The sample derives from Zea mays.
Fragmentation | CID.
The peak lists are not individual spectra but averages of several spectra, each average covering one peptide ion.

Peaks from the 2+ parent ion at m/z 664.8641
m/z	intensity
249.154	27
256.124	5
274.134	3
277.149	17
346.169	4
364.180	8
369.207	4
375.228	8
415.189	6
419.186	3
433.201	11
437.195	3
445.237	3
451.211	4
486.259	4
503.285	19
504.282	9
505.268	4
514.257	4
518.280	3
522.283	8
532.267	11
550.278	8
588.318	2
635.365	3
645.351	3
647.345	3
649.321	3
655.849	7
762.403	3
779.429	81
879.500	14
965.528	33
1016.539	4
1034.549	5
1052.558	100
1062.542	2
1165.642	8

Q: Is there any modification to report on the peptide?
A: No modifications to list.

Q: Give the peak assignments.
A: y3 at 375.228 | y4 at 503.285 | y6 at 779.429 | y8 at 965.528 | y9 at 1052.558 | y10 at 1165.642 | b2 at 277.149 | b3 at 364.180 | b4 at 451.211 | b5 at 550.278 | y4-17 at 486.259 | y5-17 at 649.321 | y6-17 at 762.403 | y9-18 at 1034.549 | b3-18 at 346.169 | b4-18 at 433.201 | b5-18 at 532.267 | b6-18 at 645.351 | a2 at 249.154 | a5 at 522.283 | precursor-18(2+) at 655.849 | int(SSV-18) at 256.124 | int(SSV) at 274.134 | y4 M+1 at 504.282

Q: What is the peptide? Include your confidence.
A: YLSSVLYQSIR
ID confidence: 99%

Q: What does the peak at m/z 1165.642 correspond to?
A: The annotation at m/z 1165.642 is y10, which stands for the last 10 residues (LSSVLYQSIR), charge 1+.